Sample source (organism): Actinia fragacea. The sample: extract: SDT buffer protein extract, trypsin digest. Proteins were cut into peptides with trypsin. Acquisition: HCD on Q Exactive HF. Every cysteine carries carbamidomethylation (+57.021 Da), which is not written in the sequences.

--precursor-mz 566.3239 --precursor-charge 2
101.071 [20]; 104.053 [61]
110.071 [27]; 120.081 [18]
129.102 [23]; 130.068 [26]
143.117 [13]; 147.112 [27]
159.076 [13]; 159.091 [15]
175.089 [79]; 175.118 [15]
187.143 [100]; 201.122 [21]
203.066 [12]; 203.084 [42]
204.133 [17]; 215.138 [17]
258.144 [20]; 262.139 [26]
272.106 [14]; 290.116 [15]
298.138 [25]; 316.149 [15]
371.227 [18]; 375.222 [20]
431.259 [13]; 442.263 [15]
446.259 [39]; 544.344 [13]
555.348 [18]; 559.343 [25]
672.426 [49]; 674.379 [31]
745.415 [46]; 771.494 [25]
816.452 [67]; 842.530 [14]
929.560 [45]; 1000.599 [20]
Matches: {"MASAVLIAIDK": "firm, 99%"}
Modifications: none; Chemical formula: C50H90N12O15S; Precursor mass error: -3.3 ppm; Intensity explained: 51%; Cleavages seen: 10 of 10; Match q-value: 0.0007; Observed mass: 1130.633 Da
Ions assigned: 175.09 (a2), 104.05 (Imm-M), 672.43 (y6), 929.56 (y9), 203.08 (b2), 446.26 (y4), 147.11 (y1), 262.14 (y2), 559.34 (y5), 771.49 (y7), 129.10 (y1-H2O), 258.14 (SAV internal), 1000.60 (y10), 375.22 (y3), 371.23 (SAVL internal), 290.12 (b3), 272.11 (b3-H2O), 842.53 (y8), 159.08 (AS internal)